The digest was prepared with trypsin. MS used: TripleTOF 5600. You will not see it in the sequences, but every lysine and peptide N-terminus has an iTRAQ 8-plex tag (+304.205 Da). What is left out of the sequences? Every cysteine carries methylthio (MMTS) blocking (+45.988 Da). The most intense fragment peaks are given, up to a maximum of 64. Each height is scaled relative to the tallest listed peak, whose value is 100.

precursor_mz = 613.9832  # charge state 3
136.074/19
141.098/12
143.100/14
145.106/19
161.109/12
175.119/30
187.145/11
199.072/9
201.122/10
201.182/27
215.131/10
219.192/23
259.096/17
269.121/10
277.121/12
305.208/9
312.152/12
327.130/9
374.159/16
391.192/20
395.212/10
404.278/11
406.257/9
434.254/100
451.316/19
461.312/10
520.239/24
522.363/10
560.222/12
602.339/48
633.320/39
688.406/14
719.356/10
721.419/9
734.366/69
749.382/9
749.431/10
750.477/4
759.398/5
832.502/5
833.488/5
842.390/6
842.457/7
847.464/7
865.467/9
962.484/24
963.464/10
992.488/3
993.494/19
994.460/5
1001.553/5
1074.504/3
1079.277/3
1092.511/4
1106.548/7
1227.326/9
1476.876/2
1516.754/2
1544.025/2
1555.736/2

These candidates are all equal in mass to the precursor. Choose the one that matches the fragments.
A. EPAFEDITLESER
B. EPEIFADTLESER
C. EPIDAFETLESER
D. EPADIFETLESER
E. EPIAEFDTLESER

It is A, EPAFEDITLESER. Matched b and y ions stand at 11 for A, 7 for B, 7 for C, 8 for D and 7 for E.

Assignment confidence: 99%
Ion assignments:
mz,ion
175.119,y1
391.192,y3
406.257,a1
434.254,b1
520.239,y4
602.339,b3
633.320,y5
734.366,y6
847.464,y7
962.484,y8
993.494,b6
1074.504,y9-NH3
1106.548,b7